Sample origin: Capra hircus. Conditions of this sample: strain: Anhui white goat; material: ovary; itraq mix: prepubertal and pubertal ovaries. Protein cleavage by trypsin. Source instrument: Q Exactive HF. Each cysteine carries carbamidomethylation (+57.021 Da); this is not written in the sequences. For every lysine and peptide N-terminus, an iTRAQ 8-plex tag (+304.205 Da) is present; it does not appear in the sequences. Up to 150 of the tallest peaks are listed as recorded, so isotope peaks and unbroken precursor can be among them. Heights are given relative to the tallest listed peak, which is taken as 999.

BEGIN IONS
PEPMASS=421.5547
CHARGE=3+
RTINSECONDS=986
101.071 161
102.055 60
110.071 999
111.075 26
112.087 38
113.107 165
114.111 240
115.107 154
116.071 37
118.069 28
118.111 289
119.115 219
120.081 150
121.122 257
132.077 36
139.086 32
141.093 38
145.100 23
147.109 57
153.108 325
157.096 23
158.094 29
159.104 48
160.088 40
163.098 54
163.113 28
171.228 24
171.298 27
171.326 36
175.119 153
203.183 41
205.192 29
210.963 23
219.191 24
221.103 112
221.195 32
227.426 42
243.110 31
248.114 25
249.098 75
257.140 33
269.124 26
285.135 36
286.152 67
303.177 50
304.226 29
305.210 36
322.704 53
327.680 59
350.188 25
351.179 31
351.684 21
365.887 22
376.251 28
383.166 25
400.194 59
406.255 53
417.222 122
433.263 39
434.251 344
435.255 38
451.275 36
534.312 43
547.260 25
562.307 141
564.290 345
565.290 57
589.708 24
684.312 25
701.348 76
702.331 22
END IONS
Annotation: 175.119 y1, 303.177 y2, 417.222 y3, 564.290 y4, 701.348 y5, 351.179 y5 2+, 434.251 b1, 562.307 b2, 350.188 b3 2+, 158.094 y1-NH3, 286.152 y2-NH3, 400.194 y3-NH3, 547.260 y4-NH3, 684.312 y5-NH3, 406.255 a1, 534.312 a2, 243.110 NQ internal, 257.140 HF-CO internal, 285.135 HF internal, 101.071 Q immonium, 102.055 E immonium, 110.071 H immonium, 112.087 R-NH3 immonium, 113.107 reporter ion, 114.111 reporter ion, 115.107 reporter ion, 118.111 reporter ion, 119.115 reporter ion, 121.122 reporter ion, 111.075 H immonium isotope, 435.255 b1 isotope, 565.290 y4 isotope
ID: EQHFNQR (firm, 99%)
Calculated mass: 1261.6470 Da
Backbone bonds with an ion: 6 of 6
Observed mass: 1261.642 Da
Order taken from the database: none